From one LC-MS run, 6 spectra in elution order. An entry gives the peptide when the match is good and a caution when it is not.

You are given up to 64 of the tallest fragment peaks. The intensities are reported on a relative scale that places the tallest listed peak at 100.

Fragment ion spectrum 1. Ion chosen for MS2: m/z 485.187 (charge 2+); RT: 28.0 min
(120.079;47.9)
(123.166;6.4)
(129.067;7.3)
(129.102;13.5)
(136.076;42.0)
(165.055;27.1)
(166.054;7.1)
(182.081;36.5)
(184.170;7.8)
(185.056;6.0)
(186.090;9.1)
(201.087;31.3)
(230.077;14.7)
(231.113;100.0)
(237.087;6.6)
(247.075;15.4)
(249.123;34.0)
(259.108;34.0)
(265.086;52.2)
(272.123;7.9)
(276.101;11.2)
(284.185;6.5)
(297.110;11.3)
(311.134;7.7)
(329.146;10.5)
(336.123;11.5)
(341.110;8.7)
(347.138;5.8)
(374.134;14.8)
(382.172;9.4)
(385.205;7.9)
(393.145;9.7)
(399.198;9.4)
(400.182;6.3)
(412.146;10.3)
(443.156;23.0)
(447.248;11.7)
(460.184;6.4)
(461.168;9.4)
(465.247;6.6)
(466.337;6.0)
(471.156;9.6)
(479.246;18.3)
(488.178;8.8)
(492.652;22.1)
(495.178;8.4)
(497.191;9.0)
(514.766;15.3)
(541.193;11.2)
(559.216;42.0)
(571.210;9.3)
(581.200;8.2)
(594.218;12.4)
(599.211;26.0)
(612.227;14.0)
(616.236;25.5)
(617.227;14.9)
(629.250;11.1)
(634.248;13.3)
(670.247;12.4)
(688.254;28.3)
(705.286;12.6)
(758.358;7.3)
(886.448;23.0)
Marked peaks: nothing assigned
Top hit: no reliable match

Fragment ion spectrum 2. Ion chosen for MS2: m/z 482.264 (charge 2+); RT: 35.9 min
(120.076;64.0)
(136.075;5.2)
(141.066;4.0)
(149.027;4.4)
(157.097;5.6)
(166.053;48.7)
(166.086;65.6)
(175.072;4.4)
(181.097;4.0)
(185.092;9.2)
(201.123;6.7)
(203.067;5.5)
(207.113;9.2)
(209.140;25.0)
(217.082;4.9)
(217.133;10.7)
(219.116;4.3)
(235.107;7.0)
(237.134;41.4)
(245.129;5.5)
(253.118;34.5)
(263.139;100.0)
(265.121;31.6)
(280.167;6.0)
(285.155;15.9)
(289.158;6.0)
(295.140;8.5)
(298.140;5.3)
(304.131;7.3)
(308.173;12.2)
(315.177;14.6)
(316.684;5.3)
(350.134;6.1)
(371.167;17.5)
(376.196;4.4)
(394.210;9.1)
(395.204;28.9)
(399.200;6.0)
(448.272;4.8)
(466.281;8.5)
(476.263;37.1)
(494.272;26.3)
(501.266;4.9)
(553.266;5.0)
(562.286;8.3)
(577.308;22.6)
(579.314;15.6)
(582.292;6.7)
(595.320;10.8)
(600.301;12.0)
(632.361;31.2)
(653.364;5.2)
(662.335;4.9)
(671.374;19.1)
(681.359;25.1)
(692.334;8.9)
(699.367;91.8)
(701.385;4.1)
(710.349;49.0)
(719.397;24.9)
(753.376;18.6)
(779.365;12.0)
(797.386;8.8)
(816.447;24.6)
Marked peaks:
448.272 → y4
632.361 → y6 +PS
316.684 → y6²⁺
719.397 → y7 +S
816.447 → y8 +P
245.129 → b2 +FP
201.123 → y2-H2O
308.173 → y6-NH3²⁺
701.385 → y7-H2O
217.133 → a2
Top hit: FPSPSKTSL
How sure: 0.80
Next best: something unlisted (confidence 0.20)

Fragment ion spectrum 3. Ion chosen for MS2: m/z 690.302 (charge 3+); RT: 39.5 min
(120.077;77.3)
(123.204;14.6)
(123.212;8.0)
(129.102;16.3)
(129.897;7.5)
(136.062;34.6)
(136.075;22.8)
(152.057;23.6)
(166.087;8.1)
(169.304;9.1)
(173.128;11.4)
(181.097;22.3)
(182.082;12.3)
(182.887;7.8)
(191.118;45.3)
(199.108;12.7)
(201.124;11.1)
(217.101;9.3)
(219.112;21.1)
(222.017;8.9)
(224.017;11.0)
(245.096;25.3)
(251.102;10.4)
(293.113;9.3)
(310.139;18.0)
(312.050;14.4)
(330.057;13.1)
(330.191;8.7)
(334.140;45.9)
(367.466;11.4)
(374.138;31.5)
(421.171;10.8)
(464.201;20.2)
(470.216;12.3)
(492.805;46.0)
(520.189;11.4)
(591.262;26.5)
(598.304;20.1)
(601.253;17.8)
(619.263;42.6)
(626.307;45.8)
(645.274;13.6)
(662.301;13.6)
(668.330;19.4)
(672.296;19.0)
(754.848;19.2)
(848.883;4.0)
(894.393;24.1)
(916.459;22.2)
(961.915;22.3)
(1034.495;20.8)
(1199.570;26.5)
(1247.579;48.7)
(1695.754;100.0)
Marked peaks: nothing assigned
Top hit: unidentified

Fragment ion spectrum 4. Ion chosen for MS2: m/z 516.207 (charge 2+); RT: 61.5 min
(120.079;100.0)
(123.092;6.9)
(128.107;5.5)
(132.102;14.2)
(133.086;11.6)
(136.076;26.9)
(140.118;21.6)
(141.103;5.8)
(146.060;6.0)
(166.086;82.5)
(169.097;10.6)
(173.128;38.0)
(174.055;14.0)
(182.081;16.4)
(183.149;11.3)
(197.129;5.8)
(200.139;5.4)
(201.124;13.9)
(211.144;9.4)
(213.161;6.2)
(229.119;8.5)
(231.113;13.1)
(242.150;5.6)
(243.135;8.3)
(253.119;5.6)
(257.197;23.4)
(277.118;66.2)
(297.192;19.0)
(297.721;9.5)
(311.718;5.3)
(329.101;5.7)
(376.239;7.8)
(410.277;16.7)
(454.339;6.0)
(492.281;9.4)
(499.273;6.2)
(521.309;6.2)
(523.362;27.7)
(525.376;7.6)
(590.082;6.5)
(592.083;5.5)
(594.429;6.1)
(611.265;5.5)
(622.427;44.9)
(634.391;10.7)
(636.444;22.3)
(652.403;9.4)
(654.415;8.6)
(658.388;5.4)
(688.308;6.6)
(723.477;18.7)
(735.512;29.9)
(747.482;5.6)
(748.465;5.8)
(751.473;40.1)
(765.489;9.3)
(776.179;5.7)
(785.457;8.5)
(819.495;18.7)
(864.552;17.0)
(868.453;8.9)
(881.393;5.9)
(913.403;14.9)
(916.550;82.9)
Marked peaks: nothing assigned
Top hit: unassigned
Several fragments fit a peptide of similar m/z: LPAKILVEF (2+), giving y1 166.086, b2 211.144, b4 410.277, b5 523.362, b6 636.444, b7 735.512, y6 748.465, y7 819.495, b8 864.552, y8 916.550

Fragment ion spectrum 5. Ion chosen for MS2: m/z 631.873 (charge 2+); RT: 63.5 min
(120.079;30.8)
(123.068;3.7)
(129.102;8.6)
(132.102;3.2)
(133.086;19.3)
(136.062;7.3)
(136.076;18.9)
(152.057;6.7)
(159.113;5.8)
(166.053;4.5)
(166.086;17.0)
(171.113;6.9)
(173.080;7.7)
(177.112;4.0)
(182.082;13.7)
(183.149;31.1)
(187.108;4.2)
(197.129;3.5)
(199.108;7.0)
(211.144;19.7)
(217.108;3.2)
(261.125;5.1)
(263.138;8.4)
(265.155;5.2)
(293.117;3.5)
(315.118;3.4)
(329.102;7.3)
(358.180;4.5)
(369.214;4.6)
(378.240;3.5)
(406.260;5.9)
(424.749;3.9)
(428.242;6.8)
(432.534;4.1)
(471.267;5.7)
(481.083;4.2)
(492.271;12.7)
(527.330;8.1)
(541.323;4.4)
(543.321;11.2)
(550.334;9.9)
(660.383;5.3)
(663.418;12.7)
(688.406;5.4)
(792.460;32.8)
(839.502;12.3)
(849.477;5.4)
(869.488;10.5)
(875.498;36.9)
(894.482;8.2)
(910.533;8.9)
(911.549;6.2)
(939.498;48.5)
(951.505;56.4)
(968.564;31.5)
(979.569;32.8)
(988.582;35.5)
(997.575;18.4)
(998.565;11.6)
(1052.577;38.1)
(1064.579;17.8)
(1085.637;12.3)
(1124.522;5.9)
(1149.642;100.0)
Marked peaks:
182.082 → y1 +Y
663.418 → y5
792.460 → y6 +E
1052.577 → y8 +M(+15.99)L
1149.642 → y9 +P
211.144 → b2 +IP
358.180 → b3 +M(+15.99)
471.267 → b4 +L
428.242 → b7²⁺ +EVR
968.564 → b8 +L
541.323 → b9²⁺ +L
988.582 → y8-CH4SO
1085.637 → y9-CH4SO
183.149 → a2
136.076 → immonium Y
Top hit: IPM(+15.99)LEVRLLY
How sure: 0.90
Calculated monoisotopic mass: 1261.7104 Da
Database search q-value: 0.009

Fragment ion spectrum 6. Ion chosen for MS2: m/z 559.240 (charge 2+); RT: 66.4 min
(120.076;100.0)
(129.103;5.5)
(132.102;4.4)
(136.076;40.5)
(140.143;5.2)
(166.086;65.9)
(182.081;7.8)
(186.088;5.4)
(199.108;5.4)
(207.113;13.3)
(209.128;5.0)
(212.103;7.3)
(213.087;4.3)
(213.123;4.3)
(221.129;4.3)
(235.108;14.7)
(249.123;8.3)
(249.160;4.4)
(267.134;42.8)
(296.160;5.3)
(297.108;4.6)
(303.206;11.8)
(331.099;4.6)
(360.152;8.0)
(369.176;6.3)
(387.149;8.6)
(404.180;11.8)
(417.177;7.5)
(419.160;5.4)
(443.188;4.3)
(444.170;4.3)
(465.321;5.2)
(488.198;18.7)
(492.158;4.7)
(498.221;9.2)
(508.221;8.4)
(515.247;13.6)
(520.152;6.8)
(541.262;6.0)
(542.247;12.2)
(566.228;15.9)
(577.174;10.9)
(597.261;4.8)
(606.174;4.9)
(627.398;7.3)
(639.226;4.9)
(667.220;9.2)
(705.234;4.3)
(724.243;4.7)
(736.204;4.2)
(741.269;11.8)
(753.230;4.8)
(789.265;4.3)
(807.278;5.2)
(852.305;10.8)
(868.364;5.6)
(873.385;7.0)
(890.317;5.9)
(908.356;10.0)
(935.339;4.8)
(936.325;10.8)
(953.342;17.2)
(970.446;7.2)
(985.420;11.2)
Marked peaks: nothing assigned
Top hit: unknown

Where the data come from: Sample organism: Homo sapiens. Sample details: strain: C1R.B*35:01; material: B-lymphoblastoid cells; genotype: transfected with HLA-B*35:01; treatment: uninfected; extract: HLA class I peptides immunopurified with W6/32 antibody; fraction: pool 5. The peptides were measured without protease digestion. Acquisition was done on Q Exactive.